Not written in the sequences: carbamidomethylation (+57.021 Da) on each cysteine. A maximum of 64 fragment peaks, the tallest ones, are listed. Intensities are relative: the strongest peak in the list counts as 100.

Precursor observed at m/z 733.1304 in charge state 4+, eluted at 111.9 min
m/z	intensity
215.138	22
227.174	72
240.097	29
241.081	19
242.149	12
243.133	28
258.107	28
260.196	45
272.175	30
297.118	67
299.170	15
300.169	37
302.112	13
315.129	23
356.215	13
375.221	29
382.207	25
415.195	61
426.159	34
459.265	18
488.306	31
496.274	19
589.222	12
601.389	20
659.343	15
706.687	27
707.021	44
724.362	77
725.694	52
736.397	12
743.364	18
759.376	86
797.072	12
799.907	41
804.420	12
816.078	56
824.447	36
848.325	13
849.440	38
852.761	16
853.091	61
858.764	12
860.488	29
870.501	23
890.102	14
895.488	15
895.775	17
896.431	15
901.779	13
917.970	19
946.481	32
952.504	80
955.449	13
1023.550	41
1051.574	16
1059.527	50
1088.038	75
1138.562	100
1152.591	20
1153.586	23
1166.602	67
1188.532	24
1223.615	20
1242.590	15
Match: ILEQGITGPEGHVLSRPEEVEAEAVNR [near certain]
Formula: C125H205N37O44
Monoisotopic mass: 2928.4941 Da
Precursor mass error: -0.6 ppm
Backbone bonds with an ion: 15 of 26
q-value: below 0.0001
Residues whose order the peaks leave open: P9-E10, S15-R16, P17-E21, A22-E23, A24-R27
Peak labels:
| m/z | ion |
|---|---|
| 227.174 | b2 |
| 297.118 | internal EQG-H2O |
| 299.170 | internal QGI |
| 315.129 | internal EQG |
| 356.215 | b3 |
| 459.265 | y4 |
| 659.343 | y6 |
| 706.687 | y19^3 |
| 707.021 | y19^3 iso1 |
| 725.694 | y20^3 |
| 743.364 | y13^2 |
| 759.376 | y21^3 |
| 797.072 | y22^3 |
| 799.907 | y14^2 |
| 816.078 | y23^3 |
| 849.440 | y15^2 |
| 858.764 | y24^3 |
| 901.779 | y25^3 |
| 917.970 | y16^2 |
| 946.481 | y17^2 |
| 1059.527 | y19^2 |
| 1088.038 | y20^2 |
| 1138.562 | y21^2 |
| 1223.615 | y23^2 |
| 1242.590 | y11 |

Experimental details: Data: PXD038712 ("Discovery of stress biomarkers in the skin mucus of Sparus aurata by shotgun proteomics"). The origin of the sample is Sparus aurata. Digestion enzyme: trypsin. Data were collected on Q Exactive.